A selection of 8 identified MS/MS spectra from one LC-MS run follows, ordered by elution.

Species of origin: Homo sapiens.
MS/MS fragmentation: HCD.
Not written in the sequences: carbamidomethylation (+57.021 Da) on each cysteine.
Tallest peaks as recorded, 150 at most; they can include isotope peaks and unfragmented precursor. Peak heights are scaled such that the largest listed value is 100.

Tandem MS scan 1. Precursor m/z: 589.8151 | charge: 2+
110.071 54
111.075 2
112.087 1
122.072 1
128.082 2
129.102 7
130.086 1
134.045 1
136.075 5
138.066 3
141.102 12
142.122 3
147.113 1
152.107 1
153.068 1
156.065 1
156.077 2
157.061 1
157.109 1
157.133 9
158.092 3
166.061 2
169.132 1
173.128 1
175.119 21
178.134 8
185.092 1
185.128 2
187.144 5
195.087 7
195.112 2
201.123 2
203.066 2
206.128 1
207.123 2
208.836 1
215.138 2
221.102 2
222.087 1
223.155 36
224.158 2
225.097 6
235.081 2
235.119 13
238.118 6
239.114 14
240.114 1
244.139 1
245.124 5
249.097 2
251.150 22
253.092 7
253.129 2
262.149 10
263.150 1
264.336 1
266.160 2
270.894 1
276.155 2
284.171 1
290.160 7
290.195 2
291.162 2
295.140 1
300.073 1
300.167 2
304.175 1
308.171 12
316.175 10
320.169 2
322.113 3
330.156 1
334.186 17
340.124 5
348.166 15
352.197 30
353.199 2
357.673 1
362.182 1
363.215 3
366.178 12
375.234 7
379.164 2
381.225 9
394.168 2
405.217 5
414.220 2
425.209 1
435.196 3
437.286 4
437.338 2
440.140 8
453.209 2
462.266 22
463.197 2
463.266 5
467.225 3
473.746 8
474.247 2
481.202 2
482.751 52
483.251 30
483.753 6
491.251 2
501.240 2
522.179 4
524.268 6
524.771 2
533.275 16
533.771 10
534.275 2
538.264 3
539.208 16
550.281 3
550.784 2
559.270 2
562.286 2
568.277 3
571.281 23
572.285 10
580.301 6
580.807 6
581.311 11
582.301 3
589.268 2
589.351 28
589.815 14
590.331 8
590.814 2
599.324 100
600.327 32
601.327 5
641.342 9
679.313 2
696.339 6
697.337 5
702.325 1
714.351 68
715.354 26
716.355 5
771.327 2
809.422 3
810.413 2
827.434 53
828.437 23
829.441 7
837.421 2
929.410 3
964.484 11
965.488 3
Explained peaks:
110.071	imm(H)
111.075	imm(H) isotope
112.087	imm(R-NH3)
157.109	y(1)-H2O
158.092	y(1)-NH3
173.128	internal SL-CO
175.119	y(1)
187.144	a(2)
201.123	internal SL
215.138	b(2)
221.102	internal TH-H2O
223.155	internal HI-CO
224.158	internal HI-CO isotope
225.097	internal HS
239.114	internal TH
244.139	y(2)-H2O
245.124	y(2)-NH3
251.150	internal HI
253.092	internal DH
262.149	y(2)
263.150	y(2) isotope
300.167	y(5)^2+
322.113	internal DHS-H2O
334.186	b(3)-H2O
340.124	internal DHS
352.197	b(3)
353.199	b(3) isotope
366.178	internal HID
375.234	y(3)
405.217	y(7)-H2O^2+
414.220	y(7)^2+
453.209	internal IDHS
462.266	y(4)
463.266	y(4) isotope
467.225	internal THID
473.746	y(8)-H2O^2+
474.247	y(8)-H2O^2+ isotope
482.751	y(8)^2+
483.251	y(8)^2+ isotope
483.753	y(8)^2+ 2nd isotope
524.268	y(9)-H2O^2+
524.771	y(9)-H2O^2+ isotope
533.275	y(9)^2+
580.301	b(5)
580.807	precursor-H2O^2+
582.301	y(5)-NH3
589.815	precursor^2+
599.324	y(5)
600.327	y(5) isotope
601.327	y(5) 2nd isotope
696.339	y(6)-H2O
697.337	y(6)-H2O isotope
714.351	y(6)
715.354	y(6) isotope
716.355	y(6) 2nd isotope
809.422	y(7)-H2O
810.413	y(7)-NH3
827.434	y(7)
828.437	y(7) isotope
829.441	y(7) 2nd isotope
964.484	y(8)
965.488	y(8) isotope
Likeliest peptide: LTHIDHSLSR (confidence 0.99)

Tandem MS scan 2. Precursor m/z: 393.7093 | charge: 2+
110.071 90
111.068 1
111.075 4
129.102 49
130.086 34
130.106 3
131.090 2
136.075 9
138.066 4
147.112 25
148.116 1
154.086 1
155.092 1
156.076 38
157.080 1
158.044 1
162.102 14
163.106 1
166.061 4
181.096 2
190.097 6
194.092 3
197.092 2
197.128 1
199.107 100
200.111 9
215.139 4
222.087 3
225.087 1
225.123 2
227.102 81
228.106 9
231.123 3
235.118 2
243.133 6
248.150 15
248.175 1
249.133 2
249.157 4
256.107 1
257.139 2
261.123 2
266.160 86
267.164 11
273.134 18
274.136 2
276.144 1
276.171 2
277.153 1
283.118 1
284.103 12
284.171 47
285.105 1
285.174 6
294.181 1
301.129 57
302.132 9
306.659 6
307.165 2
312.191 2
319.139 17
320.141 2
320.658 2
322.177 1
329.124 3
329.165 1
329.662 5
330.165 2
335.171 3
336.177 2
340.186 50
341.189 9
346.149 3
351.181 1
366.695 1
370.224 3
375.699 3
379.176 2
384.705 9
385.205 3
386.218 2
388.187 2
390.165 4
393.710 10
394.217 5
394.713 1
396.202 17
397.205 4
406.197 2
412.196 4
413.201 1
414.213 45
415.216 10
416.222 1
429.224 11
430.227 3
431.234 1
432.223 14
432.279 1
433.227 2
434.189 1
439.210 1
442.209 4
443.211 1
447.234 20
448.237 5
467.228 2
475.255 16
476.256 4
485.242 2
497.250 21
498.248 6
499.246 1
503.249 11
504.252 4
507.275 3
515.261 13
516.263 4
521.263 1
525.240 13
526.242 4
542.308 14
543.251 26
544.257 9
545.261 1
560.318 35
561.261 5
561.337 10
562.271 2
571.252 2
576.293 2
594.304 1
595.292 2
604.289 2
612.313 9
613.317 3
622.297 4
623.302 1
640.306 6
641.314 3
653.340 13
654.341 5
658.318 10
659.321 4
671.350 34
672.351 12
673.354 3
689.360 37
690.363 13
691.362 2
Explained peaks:
110.071	imm(H)
111.075	imm(H) isotope
129.102	y(1)-H2O
130.086	y(1)-NH3
130.106	y(1)-H2O isotope
131.090	y(1)-NH3 isotope
136.075	imm(Y)
147.112	y(1)
148.116	y(1) isotope
199.107	a(2)
200.111	a(2) isotope
215.139	internal EL-CO
225.123	internal EL-H2O
227.102	b(2)
228.106	b(2) isotope
243.133	internal EL
249.157	internal LY-CO
266.160	y(2)-H2O
267.164	y(2)-H2O isotope
273.134	internal YH-CO
274.136	internal YH-CO isotope
277.153	internal LY
284.171	y(2)
285.174	y(2) isotope
301.129	internal YH
302.132	internal YH isotope
312.191	a(3)
320.658	b(5)^2+
322.177	b(3)-H2O
340.186	b(3)
341.189	b(3) isotope
384.705	precursor-H2O^2+
385.205	precursor-H2O^2+ isotope
388.187	internal ELY-H2O
393.710	precursor^2+
406.197	internal ELY
414.213	internal LYH
415.216	internal LYH isotope
416.222	internal LYH 2nd isotope
429.224	y(3)-H2O
430.227	y(3)-H2O isotope
431.234	y(3)-H2O 2nd isotope
447.234	y(3)
448.237	y(3) isotope
475.255	a(4)
476.256	a(4) isotope
485.242	b(4)-H2O
503.249	b(4)
504.252	b(4) isotope
542.308	y(4)-H2O
543.251	internal ELYH
544.257	internal ELYH isotope
545.261	internal ELYH 2nd isotope
560.318	y(4)
612.313	a(5)
613.317	a(5) isotope
622.297	b(5)-H2O
623.302	b(5)-H2O isotope
640.306	b(5)
641.314	b(5) isotope
671.350	y(5)-H2O
672.351	y(5)-H2O isotope
673.354	y(5)-H2O 2nd isotope
689.360	y(5)
690.363	y(5) isotope
691.362	y(5) 2nd isotope
Likeliest peptide: PELYHK (confidence 0.98)

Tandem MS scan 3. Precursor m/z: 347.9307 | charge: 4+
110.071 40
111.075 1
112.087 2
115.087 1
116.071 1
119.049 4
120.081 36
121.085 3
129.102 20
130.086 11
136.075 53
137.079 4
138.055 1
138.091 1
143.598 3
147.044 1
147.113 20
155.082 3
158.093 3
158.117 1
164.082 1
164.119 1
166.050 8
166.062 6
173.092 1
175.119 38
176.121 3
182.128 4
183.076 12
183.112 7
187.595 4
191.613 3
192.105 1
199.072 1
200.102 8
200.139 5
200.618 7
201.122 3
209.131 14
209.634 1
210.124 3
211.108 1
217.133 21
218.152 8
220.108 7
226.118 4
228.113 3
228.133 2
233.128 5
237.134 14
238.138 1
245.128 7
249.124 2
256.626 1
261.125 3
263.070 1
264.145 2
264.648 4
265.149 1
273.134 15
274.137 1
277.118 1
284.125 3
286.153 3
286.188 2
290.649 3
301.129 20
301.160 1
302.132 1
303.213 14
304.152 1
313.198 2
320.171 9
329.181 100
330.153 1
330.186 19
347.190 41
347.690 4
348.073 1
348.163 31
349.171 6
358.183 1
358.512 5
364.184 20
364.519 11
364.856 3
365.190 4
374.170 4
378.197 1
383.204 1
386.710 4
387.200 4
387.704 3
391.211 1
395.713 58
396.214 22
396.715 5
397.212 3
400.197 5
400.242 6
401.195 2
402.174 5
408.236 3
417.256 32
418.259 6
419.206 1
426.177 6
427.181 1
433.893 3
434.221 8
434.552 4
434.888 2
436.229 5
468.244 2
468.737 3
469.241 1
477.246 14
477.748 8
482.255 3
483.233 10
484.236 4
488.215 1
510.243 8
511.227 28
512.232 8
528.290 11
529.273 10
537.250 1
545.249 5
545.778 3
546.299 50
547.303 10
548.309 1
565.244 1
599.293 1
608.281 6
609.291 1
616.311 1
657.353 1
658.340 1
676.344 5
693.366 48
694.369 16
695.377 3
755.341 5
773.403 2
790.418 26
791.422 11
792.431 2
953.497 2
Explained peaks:
110.071	imm(H)
111.075	imm(H) isotope
112.087	imm(R-NH3)
120.081	imm(F)
121.085	imm(F) isotope
136.075	imm(Y)
137.079	imm(Y) isotope
143.598	y(2)-NH3^2+
158.093	y(1)-NH3
175.119	y(1)
176.121	y(1) isotope
183.076	b(2)-NH3
200.102	b(2)
200.139	internal QV-CO
200.618	y(3)-NH3^2+
201.122	y(3)-NH3^2+ isotope
209.131	y(3)^2+
209.634	y(3)^2+ isotope
217.133	internal PF-CO
228.133	internal QV
233.128	internal YP-CO
237.134	internal VH
238.138	internal VH isotope
245.128	internal PF
249.124	internal FE-CO
261.125	internal YP
264.145	y(6)^3+
264.648	y(4)-H2O^2+
265.149	y(4)-H2O^2+ isotope
273.134	internal HY-CO
274.137	internal HY-CO isotope
277.118	internal FE
286.188	y(2)-NH3
301.129	internal HY
302.132	internal HY isotope
303.213	y(2)
364.184	y(8)^3+
364.519	y(8)^3+ isotope
364.856	y(8)^3+ 2nd isotope
365.190	internal QVH
374.170	internal PFE
386.710	y(6)-H2O^2+
387.200	y(6)-NH3^2+
387.704	y(6)-NH3^2+ isotope
395.713	y(6)^2+
396.214	y(6)^2+ isotope
396.715	y(6)^2+ 2nd isotope
400.197	internal VHY
408.236	a(4)
417.256	y(3)
418.259	y(3) isotope
419.206	b(4)-NH3
436.229	b(4)
468.244	y(7)-H2O^2+
477.246	y(7)^2+
477.748	y(7)^2+ isotope
488.215	internal PFEN
528.290	y(4)-H2O
529.273	y(4)-NH3
545.249	internal HYPF
545.778	y(8)^2+
546.299	y(4)
547.303	y(4) isotope
548.309	y(4) 2nd isotope
599.293	b(5)
616.311	internal PFENK
676.344	y(5)-NH3
693.366	y(5)
694.369	y(5) isotope
695.377	y(5) 2nd isotope
790.418	y(6)
791.422	y(6) isotope
792.431	y(6) 2nd isotope
Likeliest peptide: AQVHYPFENKR (confidence 0.99)

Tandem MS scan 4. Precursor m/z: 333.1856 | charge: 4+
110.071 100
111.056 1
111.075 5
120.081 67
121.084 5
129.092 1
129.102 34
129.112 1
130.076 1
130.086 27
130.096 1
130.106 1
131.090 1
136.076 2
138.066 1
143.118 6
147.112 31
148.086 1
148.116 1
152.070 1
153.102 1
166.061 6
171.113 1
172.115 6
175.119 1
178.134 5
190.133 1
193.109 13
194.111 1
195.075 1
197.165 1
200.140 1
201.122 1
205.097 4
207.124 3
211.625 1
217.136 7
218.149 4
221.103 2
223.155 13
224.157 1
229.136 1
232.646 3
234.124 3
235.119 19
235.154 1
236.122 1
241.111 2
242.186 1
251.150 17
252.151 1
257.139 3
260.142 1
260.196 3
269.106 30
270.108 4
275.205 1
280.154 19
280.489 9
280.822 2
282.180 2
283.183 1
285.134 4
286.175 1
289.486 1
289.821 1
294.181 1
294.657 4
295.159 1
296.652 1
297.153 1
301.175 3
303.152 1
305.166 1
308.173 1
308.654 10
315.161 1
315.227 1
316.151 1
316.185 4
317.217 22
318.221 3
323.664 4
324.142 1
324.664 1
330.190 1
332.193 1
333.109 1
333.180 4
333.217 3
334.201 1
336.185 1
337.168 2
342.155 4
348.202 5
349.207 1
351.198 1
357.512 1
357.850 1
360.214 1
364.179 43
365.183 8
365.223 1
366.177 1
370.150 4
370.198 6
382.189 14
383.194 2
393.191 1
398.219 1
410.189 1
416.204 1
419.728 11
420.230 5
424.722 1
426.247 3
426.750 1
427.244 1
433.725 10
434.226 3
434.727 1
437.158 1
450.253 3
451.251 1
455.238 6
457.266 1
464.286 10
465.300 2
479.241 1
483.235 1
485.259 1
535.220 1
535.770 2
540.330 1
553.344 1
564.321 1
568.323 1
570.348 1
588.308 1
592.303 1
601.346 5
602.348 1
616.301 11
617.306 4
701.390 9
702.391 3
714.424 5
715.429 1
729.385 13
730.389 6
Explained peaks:
110.071	imm(H)
111.075	imm(H) isotope
120.081	imm(F)
121.084	imm(F) isotope
129.102	y(1)-H2O
130.086	y(1)-NH3
131.090	y(1)-NH3 isotope
143.118	internal GL-CO
147.112	y(1)
148.116	y(1) isotope
171.113	internal GL
201.122	y(5)^3+
205.097	internal FG
207.124	internal PH-CO
223.155	internal HL-CO
224.157	internal HL-CO isotope
232.646	y(4)^2+
235.119	internal PH
236.122	internal PH isotope
241.111	a(2)
242.186	y(2)-H2O
251.150	internal HL
252.151	internal HL isotope
257.139	internal HF-CO
260.196	y(2)
269.106	b(2)
270.108	b(2) isotope
285.134	internal HF
289.486	b(7)^3+
289.821	b(7)^3+ isotope
301.175	y(5)^2+
308.654	b(5)^2+
317.217	y(3)
318.221	y(3) isotope
342.155	internal HFG
348.202	internal LPH
349.207	internal LPH isotope
357.512	b(9)^3+
357.850	b(9)^3+ isotope
364.179	b(3)-H2O
365.183	b(3)-H2O isotope
382.189	b(3)
383.194	b(3) isotope
398.219	internal LHF
424.722	b(7)-H2O^2+
426.247	y(7)^2+
426.750	y(7)^2+ isotope
433.725	b(7)^2+
434.226	b(7)^2+ isotope
434.727	b(7)^2+ 2nd isotope
455.238	internal LHFG
464.286	y(4)
479.241	b(4)
485.259	internal PHLH
535.770	b(9)^2+
588.308	a(5)
601.346	y(5)
602.348	y(5) isotope
616.301	b(5)
617.306	b(5) isotope
701.390	a(6)
702.391	a(6) isotope
714.424	y(6)
715.429	y(6) isotope
729.385	b(6)
730.389	b(6) isotope
Likeliest peptide: HMLPHLHFGLK (confidence 0.99)

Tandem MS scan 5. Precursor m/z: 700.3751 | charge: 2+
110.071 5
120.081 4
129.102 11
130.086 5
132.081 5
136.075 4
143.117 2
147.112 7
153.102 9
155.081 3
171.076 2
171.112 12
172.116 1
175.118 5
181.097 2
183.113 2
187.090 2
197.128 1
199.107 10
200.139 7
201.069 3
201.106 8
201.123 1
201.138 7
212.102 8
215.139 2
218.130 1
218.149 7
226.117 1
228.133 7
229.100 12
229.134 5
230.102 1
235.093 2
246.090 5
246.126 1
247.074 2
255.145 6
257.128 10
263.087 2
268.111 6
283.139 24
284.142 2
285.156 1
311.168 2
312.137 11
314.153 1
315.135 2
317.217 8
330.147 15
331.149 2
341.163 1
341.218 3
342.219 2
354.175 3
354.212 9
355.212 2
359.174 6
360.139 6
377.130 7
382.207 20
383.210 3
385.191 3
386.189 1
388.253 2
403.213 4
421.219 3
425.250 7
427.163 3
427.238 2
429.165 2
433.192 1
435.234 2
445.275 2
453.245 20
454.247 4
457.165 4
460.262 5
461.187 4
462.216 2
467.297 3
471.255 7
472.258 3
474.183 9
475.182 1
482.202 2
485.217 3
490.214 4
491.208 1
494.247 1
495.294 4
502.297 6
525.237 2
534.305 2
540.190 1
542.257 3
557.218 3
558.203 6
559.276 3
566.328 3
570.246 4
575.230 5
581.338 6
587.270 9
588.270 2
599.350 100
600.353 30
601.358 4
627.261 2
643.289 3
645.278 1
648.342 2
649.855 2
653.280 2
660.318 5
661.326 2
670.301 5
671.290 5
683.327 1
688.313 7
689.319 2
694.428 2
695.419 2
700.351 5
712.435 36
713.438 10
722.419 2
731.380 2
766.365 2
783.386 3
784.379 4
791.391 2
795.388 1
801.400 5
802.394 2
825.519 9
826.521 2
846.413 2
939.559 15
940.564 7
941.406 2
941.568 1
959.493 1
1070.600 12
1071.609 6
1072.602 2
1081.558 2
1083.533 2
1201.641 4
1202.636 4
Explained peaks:
129.102	y(1)-H2O
130.086	y(1)-NH3
147.112	y(1)
155.081	internal PG
171.112	a(2)
172.116	a(2) isotope
181.097	b(2)-H2O
199.107	b(2)
200.139	y(2)-H2O
201.106	internal PM-CO
201.123	y(2)-NH3
212.102	internal PGG
218.149	y(2)
228.133	internal NI
229.100	internal PM
230.102	internal PM isotope
235.093	internal MM-CO
246.090	internal MN
263.087	internal MM
283.139	internal PGGA
284.142	internal PGGA isotope
285.156	internal GGAV
312.137	b(3)-H2O
317.217	y(3)
330.147	b(3)
331.149	b(3) isotope
341.218	internal NII
342.219	internal NII isotope
359.174	internal MNI
360.139	internal PMM
377.130	internal MMN
382.207	internal PGGAV
383.210	internal PGGAV isotope
388.253	y(4)
433.192	a(4)
445.275	y(5)
453.245	internal PGGAVA
454.247	internal PGGAVA isotope
461.187	b(4)
472.258	internal MNII
474.183	internal PMMN
475.182	internal PMMN isotope
490.214	internal MMNI
502.297	y(6)
557.218	b(5)-H2O
558.203	b(5)-NH3
575.230	b(5)
587.270	internal PMMNI
588.270	internal PMMNI isotope
599.350	y(7)
600.353	y(7) isotope
601.358	y(7) 2nd isotope
649.855	y(13)^2+
660.318	a(6)
661.326	a(6) isotope
670.301	b(6)-H2O
671.290	b(6)-NH3
688.313	b(6)
689.319	b(6) isotope
700.351	internal PMMNII
712.435	y(8)
713.438	y(8) isotope
783.386	b(7)-H2O
801.400	b(7)
825.519	y(9)
826.521	y(9) isotope
939.559	y(10)
940.564	y(10) isotope
941.568	y(10) 2nd isotope
1070.600	y(11)
1071.609	y(11) isotope
1083.533	b(11)
1201.641	y(12)
1202.636	y(12) isotope
Likeliest peptide: TPMMNIIPGGAVAK (confidence 0.99)

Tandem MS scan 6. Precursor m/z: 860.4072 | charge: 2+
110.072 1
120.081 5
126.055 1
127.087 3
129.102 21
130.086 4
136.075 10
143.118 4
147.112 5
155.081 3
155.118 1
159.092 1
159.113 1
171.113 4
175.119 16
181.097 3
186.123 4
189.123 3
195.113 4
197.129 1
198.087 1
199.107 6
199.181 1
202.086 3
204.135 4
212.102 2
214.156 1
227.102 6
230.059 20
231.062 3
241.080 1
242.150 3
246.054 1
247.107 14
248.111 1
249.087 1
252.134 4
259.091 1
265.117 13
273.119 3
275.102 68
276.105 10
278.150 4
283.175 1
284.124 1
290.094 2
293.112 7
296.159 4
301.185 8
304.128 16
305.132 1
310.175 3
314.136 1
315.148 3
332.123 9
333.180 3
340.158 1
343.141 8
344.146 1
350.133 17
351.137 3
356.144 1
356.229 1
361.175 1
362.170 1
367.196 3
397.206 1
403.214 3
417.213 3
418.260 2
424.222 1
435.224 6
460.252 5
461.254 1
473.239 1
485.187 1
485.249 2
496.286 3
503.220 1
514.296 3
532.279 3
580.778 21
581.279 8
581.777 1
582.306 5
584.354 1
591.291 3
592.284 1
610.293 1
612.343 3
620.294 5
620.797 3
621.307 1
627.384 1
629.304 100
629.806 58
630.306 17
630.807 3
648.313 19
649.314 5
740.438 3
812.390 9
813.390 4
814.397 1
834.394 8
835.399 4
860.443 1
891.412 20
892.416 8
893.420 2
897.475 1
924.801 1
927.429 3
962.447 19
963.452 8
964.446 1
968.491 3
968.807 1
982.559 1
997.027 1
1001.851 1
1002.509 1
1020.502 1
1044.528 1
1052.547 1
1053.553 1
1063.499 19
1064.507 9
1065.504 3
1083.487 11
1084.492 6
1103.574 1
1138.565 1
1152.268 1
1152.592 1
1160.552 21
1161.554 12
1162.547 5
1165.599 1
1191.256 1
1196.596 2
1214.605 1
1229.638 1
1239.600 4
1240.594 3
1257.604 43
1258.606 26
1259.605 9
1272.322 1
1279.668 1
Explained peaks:
136.075	imm(Y)
143.118	internal GL-CO
159.092	imm(W)
171.113	internal GL
175.119	y(1)
181.097	internal PT-H2O
195.113	internal PP
199.107	internal PT
265.117	a(2)
273.119	y(2)-NH3
275.102	b(2)-H2O
276.105	b(2)-H2O isotope
278.150	internal PPT-H2O
293.112	b(2)
296.159	internal PPT
332.123	b(3)-H2O
350.133	b(3)
351.137	b(3) isotope
367.196	internal PPTA
460.252	y(4)
461.254	y(4) isotope
580.778	y(11)^2+
581.279	y(11)^2+ isotope
581.777	y(11)^2+ 2nd isotope
591.291	y(5)
610.293	internal PPTAGW
620.294	y(12)-H2O^2+
620.797	y(12)-H2O^2+ isotope
629.304	y(12)^2+
629.806	y(12)^2+ isotope
630.306	y(12)^2+ 2nd isotope
630.807	y(12)^2+ 3rd isotope
648.313	y(6)
649.314	y(6) isotope
834.394	y(7)
835.399	y(7) isotope
891.412	y(8)
892.416	y(8) isotope
893.420	y(8) 2nd isotope
962.447	y(9)
963.452	y(9) isotope
1063.499	y(10)
1064.507	y(10) isotope
1065.504	y(10) 2nd isotope
1160.552	y(11)
1161.554	y(11) isotope
1239.600	y(12)-H2O
1240.594	y(12)-H2O isotope
1257.604	y(12)
1258.606	y(12) isotope
1259.605	y(12) 2nd isotope
Likeliest peptide: EYGLPPTAGWGMGIDR (confidence 0.99)

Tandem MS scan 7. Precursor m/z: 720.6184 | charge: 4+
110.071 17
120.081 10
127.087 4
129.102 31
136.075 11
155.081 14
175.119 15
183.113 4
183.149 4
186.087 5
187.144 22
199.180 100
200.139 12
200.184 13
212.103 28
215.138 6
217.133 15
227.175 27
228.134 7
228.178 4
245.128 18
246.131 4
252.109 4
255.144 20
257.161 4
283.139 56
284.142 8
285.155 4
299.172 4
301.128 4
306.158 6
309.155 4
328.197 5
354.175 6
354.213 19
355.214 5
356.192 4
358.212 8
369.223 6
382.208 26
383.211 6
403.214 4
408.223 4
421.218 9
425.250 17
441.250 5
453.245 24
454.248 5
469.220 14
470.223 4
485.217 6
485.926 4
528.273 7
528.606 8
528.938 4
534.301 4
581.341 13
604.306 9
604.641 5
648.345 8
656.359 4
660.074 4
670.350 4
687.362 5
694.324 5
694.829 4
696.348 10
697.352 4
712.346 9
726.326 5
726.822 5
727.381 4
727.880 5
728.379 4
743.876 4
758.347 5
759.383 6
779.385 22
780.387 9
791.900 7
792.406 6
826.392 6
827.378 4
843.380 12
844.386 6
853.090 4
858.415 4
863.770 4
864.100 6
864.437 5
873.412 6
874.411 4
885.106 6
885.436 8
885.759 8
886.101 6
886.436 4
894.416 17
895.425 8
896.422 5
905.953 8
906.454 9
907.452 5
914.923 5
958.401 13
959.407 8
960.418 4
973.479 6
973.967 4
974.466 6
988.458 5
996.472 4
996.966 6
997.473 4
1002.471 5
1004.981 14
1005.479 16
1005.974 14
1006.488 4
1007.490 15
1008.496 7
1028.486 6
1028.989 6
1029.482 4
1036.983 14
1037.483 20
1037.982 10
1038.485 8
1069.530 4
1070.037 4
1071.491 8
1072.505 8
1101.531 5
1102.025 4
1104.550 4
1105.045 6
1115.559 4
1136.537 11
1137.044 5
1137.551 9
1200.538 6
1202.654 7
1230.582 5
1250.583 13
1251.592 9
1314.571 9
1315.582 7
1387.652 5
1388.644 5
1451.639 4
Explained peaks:
110.071	imm(H)
120.081	imm(F)
136.075	imm(Y)
175.119	y(1)
186.087	internal GGA
199.180	a(2)
200.184	a(2) isotope
212.103	internal PGG
227.175	b(2)
228.134	internal GAV
228.178	b(2) isotope
283.139	y(4)-NH3^2+
285.155	internal GGAV
299.172	internal GAVA
306.158	y(2)
358.212	internal PFI
382.208	internal PGGAV
383.211	internal PGGAV isotope
453.245	internal PGGAVA
454.248	internal PGGAVA isotope
469.220	y(3)
470.223	y(3) isotope
694.324	y(11)-CH4SO^2+
694.829	y(11)-CH4SO^2+ isotope
696.348	y(5)
697.352	y(5) isotope
726.326	y(11)^2+
726.822	y(11)^2+ isotope
759.383	internal PFITYH
779.385	y(6)-CH4SO
780.387	y(6)-CH4SO isotope
843.380	y(6)
844.386	y(6) isotope
885.106	y(23)^3+
885.436	y(23)^3+ isotope
894.416	y(7)-CH4SO
895.425	y(7)-CH4SO isotope
896.422	y(7)-CH4SO 2nd isotope
914.923	y(14)^2+
958.401	y(7)
959.407	y(7) isotope
960.418	y(7) 2nd isotope
988.458	y(15)^2+
1004.981	y(16)-CH4SO^2+
1005.479	y(16)-CH4SO^2+ isotope
1005.974	y(16)-CH4SO^2+ 2nd isotope
1007.490	y(8)-CH4SO
1008.496	y(8)-CH4SO isotope
1036.983	y(16)^2+
1037.483	y(16)^2+ isotope
1037.982	y(16)^2+ 2nd isotope
1038.485	y(16)^2+ 3rd isotope
1071.491	y(8)
1104.550	y(18)-CH4SO^2+
1105.045	y(18)-CH4SO^2+ isotope
1136.537	y(18)^2+
1137.044	y(18)^2+ isotope
1137.551	y(18)^2+ 2nd isotope
1200.538	y(9)
1250.583	y(10)-CH4SO
1251.592	y(10)-CH4SO isotope
1314.571	y(10)
1315.582	y(10) isotope
1451.639	y(11)
Likeliest peptide: IIPGGAVAKPFITYHNELDM(+15.99)NLYMR (confidence 0.95) or IIPGGAVAKPFITYHNELDMNLYM(+15.99)R (confidence 0.05)

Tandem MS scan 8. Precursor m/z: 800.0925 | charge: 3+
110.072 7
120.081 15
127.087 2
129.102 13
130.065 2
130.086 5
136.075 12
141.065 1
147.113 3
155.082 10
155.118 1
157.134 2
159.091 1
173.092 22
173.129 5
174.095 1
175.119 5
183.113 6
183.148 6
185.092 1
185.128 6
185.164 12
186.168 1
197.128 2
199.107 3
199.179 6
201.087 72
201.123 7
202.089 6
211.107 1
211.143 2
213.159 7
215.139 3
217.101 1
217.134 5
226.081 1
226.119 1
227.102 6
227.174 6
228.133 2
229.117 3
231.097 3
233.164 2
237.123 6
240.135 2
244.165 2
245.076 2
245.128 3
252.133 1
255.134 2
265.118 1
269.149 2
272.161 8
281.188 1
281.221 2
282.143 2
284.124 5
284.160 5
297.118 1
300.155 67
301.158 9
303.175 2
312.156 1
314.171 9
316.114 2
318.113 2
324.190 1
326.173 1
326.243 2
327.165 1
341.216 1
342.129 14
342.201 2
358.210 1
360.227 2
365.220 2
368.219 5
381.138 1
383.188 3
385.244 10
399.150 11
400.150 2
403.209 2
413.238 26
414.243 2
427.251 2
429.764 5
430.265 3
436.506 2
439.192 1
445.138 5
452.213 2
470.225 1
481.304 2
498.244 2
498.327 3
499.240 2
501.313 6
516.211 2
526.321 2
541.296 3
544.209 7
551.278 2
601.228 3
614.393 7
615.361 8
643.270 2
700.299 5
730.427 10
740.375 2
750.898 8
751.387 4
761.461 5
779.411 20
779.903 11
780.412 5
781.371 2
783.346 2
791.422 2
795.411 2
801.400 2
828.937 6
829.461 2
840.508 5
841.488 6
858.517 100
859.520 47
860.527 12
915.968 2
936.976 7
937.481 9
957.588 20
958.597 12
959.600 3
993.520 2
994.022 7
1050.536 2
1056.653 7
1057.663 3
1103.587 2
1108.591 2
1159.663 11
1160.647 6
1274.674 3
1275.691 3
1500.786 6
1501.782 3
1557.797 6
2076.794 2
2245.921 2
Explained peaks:
120.081	imm(F)
129.102	y(1)-H2O
130.086	y(1)-NH3
147.113	y(1)
244.165	y(2)
284.124	internal GPE
326.243	internal VLI
342.129	internal PED
358.210	internal PFL
399.150	internal GPED
400.150	internal GPED isotope
429.764	y(7)^2+
430.265	y(7)^2+ isotope
501.313	y(4)
601.228	internal PEDCV
614.393	y(5)
615.361	internal PFLTR
700.299	internal PEDCVV
761.461	y(6)
779.411	y(13)^2+
840.508	y(7)-H2O
841.488	y(7)-NH3
858.517	y(7)
859.520	y(7) isotope
860.527	y(7) 2nd isotope
957.588	y(8)
958.597	y(8) isotope
959.600	y(8) 2nd isotope
1056.653	y(9)
1057.663	y(9) isotope
1557.797	y(13)
Likeliest peptide: (+42.01)-EVLISTVGPEDCVVPFLTRPK (confidence 0.90)